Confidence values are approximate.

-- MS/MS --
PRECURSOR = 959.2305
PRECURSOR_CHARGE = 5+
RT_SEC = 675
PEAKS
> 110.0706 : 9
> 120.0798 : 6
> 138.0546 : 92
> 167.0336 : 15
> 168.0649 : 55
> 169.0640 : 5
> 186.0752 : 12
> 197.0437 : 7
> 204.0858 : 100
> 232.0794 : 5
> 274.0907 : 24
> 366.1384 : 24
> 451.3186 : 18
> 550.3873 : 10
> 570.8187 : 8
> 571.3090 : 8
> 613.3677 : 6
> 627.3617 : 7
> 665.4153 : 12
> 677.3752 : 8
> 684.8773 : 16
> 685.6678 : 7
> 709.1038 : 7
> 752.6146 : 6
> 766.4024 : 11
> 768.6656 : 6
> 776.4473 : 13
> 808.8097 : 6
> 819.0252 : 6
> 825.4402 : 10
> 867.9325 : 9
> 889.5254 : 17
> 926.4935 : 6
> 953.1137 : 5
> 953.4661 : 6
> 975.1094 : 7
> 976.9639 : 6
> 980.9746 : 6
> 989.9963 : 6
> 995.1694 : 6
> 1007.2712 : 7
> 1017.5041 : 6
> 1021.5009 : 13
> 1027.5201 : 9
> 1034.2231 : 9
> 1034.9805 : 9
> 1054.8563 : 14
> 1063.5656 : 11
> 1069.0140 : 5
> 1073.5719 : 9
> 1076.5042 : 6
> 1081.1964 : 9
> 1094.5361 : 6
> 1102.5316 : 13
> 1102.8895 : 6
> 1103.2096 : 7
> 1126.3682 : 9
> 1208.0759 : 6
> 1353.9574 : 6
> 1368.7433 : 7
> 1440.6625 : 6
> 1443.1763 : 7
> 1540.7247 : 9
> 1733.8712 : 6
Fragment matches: no assignments
Best candidate: unidentified

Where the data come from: Organism: Homo sapiens. Enzymatic digestion was performed using trypsin. MS/MS on Orbitrap Astral, fragmentation by HCD.